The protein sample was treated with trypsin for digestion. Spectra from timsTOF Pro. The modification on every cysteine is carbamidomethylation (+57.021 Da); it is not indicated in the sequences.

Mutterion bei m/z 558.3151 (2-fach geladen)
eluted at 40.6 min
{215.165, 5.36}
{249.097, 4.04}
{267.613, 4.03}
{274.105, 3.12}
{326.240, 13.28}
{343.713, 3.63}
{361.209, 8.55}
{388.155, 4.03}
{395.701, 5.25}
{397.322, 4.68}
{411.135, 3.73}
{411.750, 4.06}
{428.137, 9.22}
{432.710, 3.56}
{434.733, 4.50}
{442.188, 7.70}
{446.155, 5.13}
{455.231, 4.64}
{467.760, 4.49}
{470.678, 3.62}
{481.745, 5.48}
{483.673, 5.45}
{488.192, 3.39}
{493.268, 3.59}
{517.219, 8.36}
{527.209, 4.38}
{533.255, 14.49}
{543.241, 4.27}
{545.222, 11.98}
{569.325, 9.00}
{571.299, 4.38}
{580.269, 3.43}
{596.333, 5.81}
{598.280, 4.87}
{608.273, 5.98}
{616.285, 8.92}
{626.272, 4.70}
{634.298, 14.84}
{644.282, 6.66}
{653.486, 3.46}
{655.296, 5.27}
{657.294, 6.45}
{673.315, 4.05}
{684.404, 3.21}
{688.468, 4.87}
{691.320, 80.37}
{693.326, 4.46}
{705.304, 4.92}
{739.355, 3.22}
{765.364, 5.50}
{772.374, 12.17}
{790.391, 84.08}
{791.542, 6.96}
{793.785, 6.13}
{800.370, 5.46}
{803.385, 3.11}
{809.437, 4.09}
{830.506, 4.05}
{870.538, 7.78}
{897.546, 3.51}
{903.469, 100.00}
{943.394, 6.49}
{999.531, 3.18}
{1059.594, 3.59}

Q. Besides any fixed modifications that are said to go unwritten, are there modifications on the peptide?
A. None.

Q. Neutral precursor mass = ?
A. Subtract 1.00728 from the m/z and multiply the result by 2: 1114.616 Da.

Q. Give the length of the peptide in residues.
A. 11 residues.

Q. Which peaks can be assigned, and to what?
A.
ion	m/z
y3	361.209
y5	533.255
y6	634.298
y7	691.320
y8	790.391
y8^2+	395.701
y9	903.469
b3	326.240
y6-H2O	616.285
y7-H2O	673.315
y8-H2O	772.374
y10-NH3	999.531

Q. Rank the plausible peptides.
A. VLLVGTGDDVK
Chance of being right: 0.99
Could also be: -